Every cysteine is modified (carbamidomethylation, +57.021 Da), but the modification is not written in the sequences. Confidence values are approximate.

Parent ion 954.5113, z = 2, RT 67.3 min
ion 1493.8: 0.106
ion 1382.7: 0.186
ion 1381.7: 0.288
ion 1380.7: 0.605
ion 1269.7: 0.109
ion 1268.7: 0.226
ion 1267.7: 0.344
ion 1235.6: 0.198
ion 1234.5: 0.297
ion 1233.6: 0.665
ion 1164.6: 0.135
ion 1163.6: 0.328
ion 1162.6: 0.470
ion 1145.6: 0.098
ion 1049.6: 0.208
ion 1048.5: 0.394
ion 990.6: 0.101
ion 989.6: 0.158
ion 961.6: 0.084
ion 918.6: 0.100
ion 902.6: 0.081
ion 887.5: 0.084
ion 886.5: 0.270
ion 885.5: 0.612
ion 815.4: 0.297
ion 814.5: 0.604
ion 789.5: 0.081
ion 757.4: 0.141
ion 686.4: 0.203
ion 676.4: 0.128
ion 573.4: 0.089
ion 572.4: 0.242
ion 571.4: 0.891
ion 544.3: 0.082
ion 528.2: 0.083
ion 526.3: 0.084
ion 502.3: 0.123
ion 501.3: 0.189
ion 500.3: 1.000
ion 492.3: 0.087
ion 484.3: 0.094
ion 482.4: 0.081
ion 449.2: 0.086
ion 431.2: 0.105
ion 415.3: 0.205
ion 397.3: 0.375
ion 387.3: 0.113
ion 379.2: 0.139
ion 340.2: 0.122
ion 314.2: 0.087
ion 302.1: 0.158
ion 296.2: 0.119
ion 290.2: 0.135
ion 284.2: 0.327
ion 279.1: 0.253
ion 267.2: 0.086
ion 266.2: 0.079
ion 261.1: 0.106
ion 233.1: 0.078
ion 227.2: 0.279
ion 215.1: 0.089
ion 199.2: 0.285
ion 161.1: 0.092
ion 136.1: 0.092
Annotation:
y4: 500.3
y5: 571.4
y12: 1233.6
y9: 885.5
y13: 1380.7
y8: 814.5
y11: 1162.6
y10: 1048.5
b4-H2O: 397.3
y11 13C: 1163.6
y8 13C: 815.4
y12 13C: 1234.5
y13 13C: 1381.7
a2: 199.2
b2: 227.2
y9 13C: 886.5
y5 13C: 572.4
y10 13C: 1049.6
b4: 415.3
y6: 686.4
y4 13C: 501.3
y7: 757.4
y2: 290.2
b3-H2O: 296.2
a4: 387.3
y14: 1493.8
y11-NH3: 1145.6
Y immonium: 136.1
y1: 161.1
b3: 314.2
b5: 528.2
y4-H2O: 482.4
Likeliest peptide: LLSTLFANYAGADAPIEK[+14.0157]
Match confidence: 70%
Alternative assignments: LLSTLFANYAGADAPIE[+14.0157]K [15%]
These differ only in where the modification sits.
From protein: Myosin-7 (MYH7, P12883) | Protein positions: 616-633 | Organism: Homo sapiens

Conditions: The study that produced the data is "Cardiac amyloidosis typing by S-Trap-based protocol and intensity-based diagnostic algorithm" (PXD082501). The sample originates from Homo sapiens. Recorded for this sample: material: endomyocardial biopsy, amyloid-rich microdissected area; clinical group: cardiac amyloidosis; extract: S-Trap tryptic digest. Digest: trypsin. Which instrument and fragmentation? Orbitrap Fusion and HCD. The fragment scans are low resolution (about ±0.5 m/z).